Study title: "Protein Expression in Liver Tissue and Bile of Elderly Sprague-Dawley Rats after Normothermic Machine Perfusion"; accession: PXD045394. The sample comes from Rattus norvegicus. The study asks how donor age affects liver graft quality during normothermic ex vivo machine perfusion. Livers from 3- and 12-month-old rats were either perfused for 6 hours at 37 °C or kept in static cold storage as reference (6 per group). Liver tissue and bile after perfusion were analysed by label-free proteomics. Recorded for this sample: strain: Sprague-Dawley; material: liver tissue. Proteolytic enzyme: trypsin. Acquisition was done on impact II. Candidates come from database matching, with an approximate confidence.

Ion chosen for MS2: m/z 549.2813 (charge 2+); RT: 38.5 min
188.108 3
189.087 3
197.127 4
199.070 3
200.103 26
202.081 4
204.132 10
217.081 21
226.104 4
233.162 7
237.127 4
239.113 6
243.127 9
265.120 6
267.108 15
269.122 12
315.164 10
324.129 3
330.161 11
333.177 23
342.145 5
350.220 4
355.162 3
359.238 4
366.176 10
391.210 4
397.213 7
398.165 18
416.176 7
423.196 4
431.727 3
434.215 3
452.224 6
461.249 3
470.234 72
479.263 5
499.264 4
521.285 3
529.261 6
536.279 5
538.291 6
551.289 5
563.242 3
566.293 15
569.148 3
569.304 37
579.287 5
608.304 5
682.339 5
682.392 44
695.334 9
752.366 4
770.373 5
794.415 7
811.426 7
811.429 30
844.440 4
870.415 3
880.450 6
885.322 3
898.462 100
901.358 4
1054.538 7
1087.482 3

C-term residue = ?
Residue: lysine (K).

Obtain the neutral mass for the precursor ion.
The m/z less the proton mass (1.00728), all multiplied by 2, is 1096.548 Da.

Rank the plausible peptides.
1) [Carbamyl]-GVSEIVHEGK (prob. 85%)
2) something else (prob. 15%)

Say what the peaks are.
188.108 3 ?
189.087 3 internal SE-CO
197.127 4 ?
199.070 3 internal SE-H2O
200.103 26 b2
202.081 4 ?
204.132 10 y2
217.081 21 internal SE
226.104 4 ?
233.162 7 ?
237.127 4 ?
239.113 6 internal HE-CO
243.127 9 ?
265.120 6 ?
267.108 15 internal HE
269.122 12 b3-H2O
315.164 10 y3-H2O
324.129 3 internal HEG
330.161 11 ?
333.177 23 y3
342.145 5 ?
350.220 4 internal IVH
355.162 3 ?
359.238 4 ?
366.176 10 internal VHE
391.210 4 ?
397.213 7 y7-H2O^2+
398.165 18 b4-H2O
416.176 7 b4
423.196 4 internal VHEG
431.727 3 ?
434.215 3 ?
452.224 6 y4-H2O
461.249 3 ?
470.234 72 y4
479.263 5 internal EIVH
499.264 4 y9^2+
521.285 3 ?
529.261 6 b5
536.279 5 ?
538.291 6 ?
551.289 5 y5-H2O
563.242 3 ?
566.293 15 ?
569.148 3 ?
569.304 37 y5
579.287 5 ?
608.304 5 ?
682.339 5 ?
682.392 44 y6
695.334 9 ?
752.366 4 ?
770.373 5 ?
794.415 7 ?
811.426 7 ?
811.429 30 y7
844.440 4 ?
870.415 3 ?
880.450 6 y8-H2O
885.322 3 ?
898.462 100 y8
901.358 4 ?
1054.538 7 ?
1087.482 3 ?

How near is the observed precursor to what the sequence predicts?
Since the calculated m/z is 549.2829, the error works out to -2.9 ppm.

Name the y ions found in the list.
y2, y3, y4, y5, y6, y7, y8 and y9.

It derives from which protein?
Fatty acid-binding protein, liver (Fabp1, P02692), residues 37 to 46.